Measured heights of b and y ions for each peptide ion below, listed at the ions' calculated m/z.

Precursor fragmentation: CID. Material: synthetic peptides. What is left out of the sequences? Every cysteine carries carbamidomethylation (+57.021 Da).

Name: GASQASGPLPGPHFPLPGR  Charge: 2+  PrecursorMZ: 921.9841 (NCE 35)
329.1932[130] = y3
344.1565[12] = b4
415.1936[13] = b5
442.2773[16] = y4
489.2694[16] = y9++
502.2256[21] = b6
537.7958[92] = y10++
539.3300[460] = y5
559.2471[13] = b7
579.2885[1] = b13++
594.3378[26] = y11++
642.8642[13] = y12++
652.8228[12] = b14++
656.2998[6] = b8
671.3749[98] = y13++
686.3984[228] = y6
701.3491[2] = b15++
714.8909[115] = y14++
750.4095[102] = y15++
769.3839[75] = b9
806.4175[27] = b17++
814.4388[48] = y16++
823.4573[33] = y7
857.9548[120] = y17++
866.4366[11] = b10
893.4734[21] = y18++
977.5316[63] = y9
1020.5109[7] = b12
1074.5844[999] = y10
1157.5698[154] = b13
1187.6683[22] = y11
1284.7212[180] = y12
1304.6382[378] = b14
1341.7427[170] = y13
1401.6909[18] = b15
1428.7747[139] = y14
1499.8118[41] = y15
1514.7750[183] = b16
1611.8278[13] = b17
1627.8704[1] = y16
1668.8492[14] = b18
1714.9023[3] = y17

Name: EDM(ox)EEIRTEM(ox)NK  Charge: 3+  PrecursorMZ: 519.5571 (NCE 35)
147.1128[4] = y1
204.5992[1] = y3++
245.0768[10] = b2
261.1557[7] = y2
269.1205[4] = y4++
392.1122[6] = b3
397.6949[999] = y6++
408.1911[63] = y3
454.2369[929] = y7++
460.1949[7] = b7++
510.7188[134] = b8++
518.7582[45] = y8++
537.2337[24] = y4
575.2401[21] = b9++
583.2795[861] = y9++
638.2814[124] = y5
650.1974[28] = b5
656.7972[67] = y10++
705.7792[4] = b11++
714.3107[17] = y11++
763.2814[3] = b6
794.3825[8] = y6
907.4666[1] = y7
919.3826[1] = b7
1020.4302[1] = b8
1036.5092[1] = y8

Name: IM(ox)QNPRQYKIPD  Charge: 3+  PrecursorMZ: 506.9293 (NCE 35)
231.0975[872] = y2
261.1267[109] = b2
318.1736[2] = y5++
344.1816[57] = y3
378.6947[63] = b6++
389.1853[30] = b3
442.7240[35] = b7++
460.2534[18] = y7++
472.2766[14] = y4
524.2557[19] = b8++
565.8013[164] = y9++
588.3032[373] = b9++
600.2810[9] = b5
629.8306[999] = y10++
644.8452[396] = b10++
693.3715[3] = b11++
703.3483[782] = y11++
756.3821[7] = b6
763.3985[27] = y6
884.4407[14] = b7
919.4996[1] = y7
1016.5524[8] = y8
1047.5040[22] = b8
1130.5953[2] = y9
1175.5990[27] = b9

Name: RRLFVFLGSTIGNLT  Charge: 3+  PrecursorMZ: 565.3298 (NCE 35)
233.1496[25] = y2
287.1846[6] = b4++
313.2095[5] = b2
336.7188[6] = b5++
347.1925[5] = y3
404.2140[22] = y4
410.2531[19] = b6++
426.2935[6] = b3
466.7951[56] = b7++
495.3058[17] = b8++
517.2980[259] = y5
538.8218[60] = b9++
573.3620[6] = b4
589.3456[76] = b10++
618.3457[13] = y6
645.8877[179] = b11++
672.4304[8] = b5
674.3984[37] = b12++
705.3777[59] = y7
731.4199[314] = b13++
762.3992[15] = y8
769.4405[25] = y14++
787.9619[999] = b14++
819.4988[7] = b6
875.4833[3] = y9
932.5829[1] = b7
989.6043[1] = b8
1022.5517[2] = y10
1076.6364[1] = b9
1121.6201[1] = y11
1290.7681[1] = b11
1461.8325[1] = b13

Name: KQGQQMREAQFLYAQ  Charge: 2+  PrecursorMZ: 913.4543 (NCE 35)
257.1608[3] = b2
314.1823[7] = b3
381.1768[40] = y3
429.2242[5] = b7++
442.2408[8] = b4
494.2609[38] = y4
529.2640[20] = b9++
563.2880[5] = y9++
570.2994[18] = b5
593.2933[42] = b10++
628.8082[16] = y10++
641.3293[50] = y5
666.8275[128] = b11++
701.3399[64] = b6
723.3695[589] = b12++
756.8668[16] = y12++
769.3879[41] = y6
785.3776[70] = y13++
804.9012[999] = b13++
840.4197[996] = b14++
840.4250[996] = y7
849.4069[117] = y14++
857.4410[52] = b7

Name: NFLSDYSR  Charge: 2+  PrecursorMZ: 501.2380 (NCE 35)
175.1190[150] = y1
262.1186[367] = b2
262.1510[367] = y2
370.6823[403] = y6++
375.2027[89] = b3
425.2143[292] = y3
444.2165[122] = y7++
462.2347[18] = b4
540.2413[122] = y4
577.2617[72] = b5
627.2733[835] = y5
740.3250[999] = b6
740.3574[999] = y6
827.3570[79] = b7
887.4258[3] = y7

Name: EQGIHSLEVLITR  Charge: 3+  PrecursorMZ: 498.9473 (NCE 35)
175.1190[38] = y1
195.1290[18] = y3++
251.6710[134] = y4++
258.1085[18] = b2
276.1666[248] = y2
283.1401[2] = b5++
301.2052[142] = y5++
315.1299[1] = b3
326.6561[3] = b6++
365.7265[72] = y6++
383.1981[18] = b7++
389.2507[999] = y3
422.2686[6] = y7++
428.2140[49] = b4
447.7194[44] = b8++
465.7846[17] = y8++
497.2536[1] = b9++
502.3347[42] = y4
534.3140[67] = y9++
553.7957[102] = b10++
565.2729[6] = b5
590.8561[16] = y10++
601.4032[362] = y5
610.3377[87] = b11++
619.3668[160] = y11++
652.3049[54] = b6
660.8615[6] = b12++
683.3961[4] = y12++
730.4457[117] = y6
765.3890[6] = b7
843.5298[4] = y7
894.4316[18] = b8
930.5618[2] = y8
993.5000[15] = b9
1106.5841[2] = b10
1219.6681[1] = b11

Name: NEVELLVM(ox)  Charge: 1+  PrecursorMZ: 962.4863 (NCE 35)
343.1612[65] = b3
378.2057[60] = y3
472.2038[59] = b4
491.2898[92] = y4
585.2878[257] = b5
620.3324[55] = y5
698.3719[829] = b6
719.4008[41] = y6
797.4404[999] = b7
848.4434[8] = y7

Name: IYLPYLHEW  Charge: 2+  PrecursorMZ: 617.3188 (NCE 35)
205.0972[494] = y1
277.1547[180] = b2
334.1397[119] = y2
374.1767[57] = y5++
390.2387[187] = b3
471.1987[101] = y3
479.2451[251] = y7++
487.2915[131] = b4
515.2739[999] = b8++
560.7767[125] = y8++
584.2827[167] = y4
650.3548[103] = b5
747.3461[114] = y5
763.4389[16] = b6
844.3988[440] = y6
900.4978[105] = b7
957.4828[219] = y7
1029.5404[827] = b8
1120.5463[54] = y8

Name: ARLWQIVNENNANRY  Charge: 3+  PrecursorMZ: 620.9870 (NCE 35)
182.0812[31] = y1
228.1455[12] = b2
262.1348[2] = y4++
264.1581[4] = b4++
319.1562[17] = y5++
328.1874[73] = b5++
338.1823[90] = y2
341.2296[29] = b3
376.1777[81] = y6++
384.7294[278] = b6++
434.2636[673] = b7++
440.6990[77] = y7++
452.2252[349] = y3
491.2851[147] = b8++
497.7205[234] = y8++
523.2623[346] = y4
527.3089[76] = b4
547.2547[216] = y9++
555.8063[394] = b9++
603.7968[112] = y10++
612.8278[69] = b10++
637.3052[241] = y5
655.3674[280] = b5
667.8260[34] = y11++
669.8493[342] = b11++
705.3679[361] = b12++
751.3482[294] = y6
760.8657[23] = y12++
762.3893[157] = b13++
768.4515[531] = b6
817.4077[53] = y13++
840.4399[999] = b14++
867.5200[390] = b7
880.3907[160] = y7
895.4583[3] = y14++
981.5629[71] = b8
994.4337[468] = y8
1093.5021[75] = y9
1110.6055[48] = b9
1206.5862[10] = y10
1224.6484[10] = b10
1334.6448[1] = y11

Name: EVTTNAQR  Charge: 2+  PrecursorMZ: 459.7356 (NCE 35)
175.1190[710] = y1
229.1183[255] = b2
303.1775[540] = y2
330.1660[37] = b3
345.6801[999] = y6++
374.2146[837] = y3
395.2143[595] = y7++
431.2137[145] = b4
488.2576[925] = y4
589.3052[931] = y5
616.2937[52] = b6
690.3529[813] = y6
744.3522[83] = b7